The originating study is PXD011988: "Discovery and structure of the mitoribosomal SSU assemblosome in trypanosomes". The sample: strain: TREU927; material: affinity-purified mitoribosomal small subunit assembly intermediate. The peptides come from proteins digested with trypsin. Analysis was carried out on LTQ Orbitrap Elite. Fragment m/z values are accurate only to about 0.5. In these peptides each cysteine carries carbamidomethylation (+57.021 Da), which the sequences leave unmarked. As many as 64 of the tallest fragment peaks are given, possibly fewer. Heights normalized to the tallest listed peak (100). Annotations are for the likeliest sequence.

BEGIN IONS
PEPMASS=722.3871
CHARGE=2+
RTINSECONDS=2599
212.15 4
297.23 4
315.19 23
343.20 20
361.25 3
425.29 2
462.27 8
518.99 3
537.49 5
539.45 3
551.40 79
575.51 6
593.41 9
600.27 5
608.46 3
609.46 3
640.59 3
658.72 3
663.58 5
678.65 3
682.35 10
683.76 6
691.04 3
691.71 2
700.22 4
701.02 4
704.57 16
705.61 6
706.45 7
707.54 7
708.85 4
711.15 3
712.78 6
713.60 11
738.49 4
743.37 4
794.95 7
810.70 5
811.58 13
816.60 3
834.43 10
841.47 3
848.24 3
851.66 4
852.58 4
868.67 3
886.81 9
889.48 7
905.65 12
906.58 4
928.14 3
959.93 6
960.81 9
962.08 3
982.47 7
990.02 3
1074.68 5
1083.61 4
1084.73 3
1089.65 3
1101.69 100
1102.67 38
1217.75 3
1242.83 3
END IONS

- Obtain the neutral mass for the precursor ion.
  By the relation M = (m/z − 1.00728) × 2, M is 1442.760 Da.

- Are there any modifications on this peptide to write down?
  No modification to report.

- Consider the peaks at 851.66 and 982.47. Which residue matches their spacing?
  The two peaks differ by 130.81; this matches methionine (M), residue mass 131.04.

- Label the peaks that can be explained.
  {"b(3)-H2O": 212.15, "a(4)": 315.19, "b(4)": 343.20, "y(3)": 361.25, "y(4)": 462.27, "b(6)": 539.45, "y(10)²⁺": 551.40, "y(5)": 593.41, "y(6)": 706.45, "precursor-H2O²⁺": 713.60, "b(8)": 738.49, "y(7)-H2O": 816.60, "y(7)": 834.43, "b(9)": 851.66, "y(8)": 905.65, "y(8) isotope": 906.58, "b(10)": 982.47, "y(10)": 1101.69, "y(10) isotope": 1102.67}

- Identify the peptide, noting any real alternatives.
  {"ATGIPVAQLMTGER": 0.99}

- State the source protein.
  ATP-dependent Clp protease subunit, heat shock protein 78 (HSP78), putative (10C8.315, Q587G1), residues 479 to 492.

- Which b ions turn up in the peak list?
  b4, b6, b8, b9 and b10.

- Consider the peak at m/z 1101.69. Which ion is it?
  The ion observed at m/z 1101.69 is y(10). It represents the last 10 residues (PVAQLMTGER), charge 1+.